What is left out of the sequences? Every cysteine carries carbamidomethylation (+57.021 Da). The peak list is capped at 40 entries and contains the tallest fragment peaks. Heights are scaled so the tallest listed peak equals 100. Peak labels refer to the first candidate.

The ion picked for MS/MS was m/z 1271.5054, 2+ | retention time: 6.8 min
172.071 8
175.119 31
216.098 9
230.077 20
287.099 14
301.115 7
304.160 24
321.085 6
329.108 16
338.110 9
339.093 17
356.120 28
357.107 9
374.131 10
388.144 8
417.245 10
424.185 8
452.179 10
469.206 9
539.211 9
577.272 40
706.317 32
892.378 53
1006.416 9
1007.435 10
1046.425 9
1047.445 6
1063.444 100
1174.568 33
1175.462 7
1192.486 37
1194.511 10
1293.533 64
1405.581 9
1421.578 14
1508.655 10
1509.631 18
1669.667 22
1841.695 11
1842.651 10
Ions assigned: 175.12 is y1+ +R, 304.16 is y2+ +E, 417.25 is y3+ +I, 577.27 is y4+ +C, 706.32 is y5+ +E, 892.38 is y7+ +GE, 1006.42 is y8+ +N, 1063.44 is y9+ +G, 1192.49 is y10+ +E, 1293.53 is y11+ +T, 1421.58 is y12+ +Q, 230.08 is b2+ +DN, 287.10 is b3+ +G, 374.13 is b4+ +S, 1046.43 is y9-NH3+, 1175.46 is y10-NH3+, 356.12 is b4-H2O+, 357.11 is b4-NH3+, 469.21 is b5-H2O+, 172.07 is internal-NG, 216.10 is internal-SQ, 301.12 is internal-QGD, 388.14 is internal-SQGD
Match: DNGSLSQGDCSQTEGNGEECIER (very high)
PTMs: only the fixed ones; Formula: C95H152N32O46S2; Backbone bonds with an ion: 14 of 22; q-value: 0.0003; Order not fixed by the main ion series: D1-N2, L5-S11, G17-E18

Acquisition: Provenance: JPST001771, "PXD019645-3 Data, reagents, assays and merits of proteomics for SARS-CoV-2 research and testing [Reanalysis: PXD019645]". Enzyme used for proteolysis: trypsin. Acquisition was done on Orbitrap Fusion Lumos.